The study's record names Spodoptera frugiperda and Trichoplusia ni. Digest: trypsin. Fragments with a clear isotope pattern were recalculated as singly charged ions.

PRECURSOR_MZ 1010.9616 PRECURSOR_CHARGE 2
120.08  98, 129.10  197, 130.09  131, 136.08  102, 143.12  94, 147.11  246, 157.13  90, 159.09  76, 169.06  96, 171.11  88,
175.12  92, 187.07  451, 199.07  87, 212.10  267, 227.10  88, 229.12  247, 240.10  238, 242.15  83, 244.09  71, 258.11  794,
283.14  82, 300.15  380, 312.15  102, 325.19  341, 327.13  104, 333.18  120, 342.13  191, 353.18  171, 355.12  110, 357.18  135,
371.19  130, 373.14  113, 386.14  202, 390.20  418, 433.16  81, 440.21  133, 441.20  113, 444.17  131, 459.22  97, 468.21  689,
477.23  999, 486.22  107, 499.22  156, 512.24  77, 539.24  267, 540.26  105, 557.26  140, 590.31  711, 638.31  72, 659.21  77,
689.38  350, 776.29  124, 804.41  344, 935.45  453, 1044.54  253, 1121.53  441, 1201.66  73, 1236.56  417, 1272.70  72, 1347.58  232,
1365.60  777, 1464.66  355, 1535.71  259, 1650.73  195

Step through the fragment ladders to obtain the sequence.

For the precursor at m/z 1010.9616 in charge state 2+, the neutral mass is 2019.909 Da.

Here is the y series, read from the C-terminus and starting from water plus a proton (19.018):
y1 147.11: +128.09 = K
y ion 333.18: +186.07 = possibly W, or A + D, or E + G
y ion 390.20: +57.02 = G
y ion 477.23: +87.03 = S
y ion 590.31: +113.08 = L/I
y ion 689.38: +99.07 = V
y ion 804.41: +115.03 = D
y ion 935.45: +131.04 = M
y ion 1121.53: +186.08 = W
y ion 1236.56: +115.03 = D
y ion 1365.60: +129.04 = E
y ion 1464.66: +99.06 = V
y ion 1535.71: +71.05 = A
y ion 1650.73: +115.02 = D
Mass difference, last y ion to MH+: 370.19 = an unresolved gap

b series from the N-terminal end, starting value H+ (1.007):
b ion 187.07: +186.06 = possibly W, or A + D, or E + G
b ion 258.11: +71.04 = A
b ion 371.19: +113.08 = L/I
b ion 486.22: +115.03 = D
b ion 557.26: +71.04 = A

So far the sequence reads {186.06}ALDAVEDWMDVLSG{186.07}K, with masses in place of the unread parts. Read L as L or I.

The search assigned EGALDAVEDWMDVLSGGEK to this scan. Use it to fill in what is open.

- EG: calculated 186.064, observed 186.06
- GE: calculated 186.064, observed 186.07
Its calculated mass is 2019.910 Da, and the precursor gives 2019.909.

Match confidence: firm
Identified fragments: 147.11 [y1]; 333.18 [y3]; 390.20 [y4]; 477.23 [y5]; 590.31 [y6]; 689.38 [y7]; 804.41 [y8]; 935.45 [y9]; 1121.53 [y10]; 1236.56 [y11]; 1365.60 [y12]; 1464.66 [y13]; 1535.71 [y14]; 1650.73 [y15]; 187.07 [b2]; 258.11 [b3]; 371.19 [b4]; 486.22 [b5]; 557.26 [b6]; 129.10 [y1-H2O]; 130.09 [y1-NH3]; 459.22 [y5-H2O]; 1347.58 [y12-H2O]; 169.06 [b2-H2O]; 240.10 [b3-H2O]; 353.18 [b4-H2O]; 468.21 [b5-H2O]; 539.24 [b6-H2O]; 638.31 [b7-H2O]; 143.12 [int AV-CO]; 171.11 [int AV]; 229.12 [int LD]; 242.15 [int GAL]; 244.09 [int GGE]; 300.15 [int ALD]; 357.18 [int GALD]; 433.16 [int DWM]; 159.09 [immonium W]